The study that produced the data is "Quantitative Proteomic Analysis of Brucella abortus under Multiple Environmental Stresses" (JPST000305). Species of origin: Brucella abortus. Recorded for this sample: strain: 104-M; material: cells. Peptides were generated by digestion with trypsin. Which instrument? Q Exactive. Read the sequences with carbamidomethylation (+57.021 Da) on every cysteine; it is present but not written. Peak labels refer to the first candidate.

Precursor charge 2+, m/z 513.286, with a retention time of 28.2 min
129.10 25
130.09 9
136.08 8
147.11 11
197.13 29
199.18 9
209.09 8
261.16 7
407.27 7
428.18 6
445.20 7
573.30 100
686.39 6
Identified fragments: 573.30 = y6; 129.10 = y1-H2O; 147.11 = y1; 130.09 = y1-NH3; 209.09 = b2-H2O; 261.16 = y2; 686.39 = y7
Best hit: EPIIPSGANK
How sure: probable
Modifications: none
Measured neutral mass: 1024.557 Da
Stretches of unproven order: E1-I3, P5-A8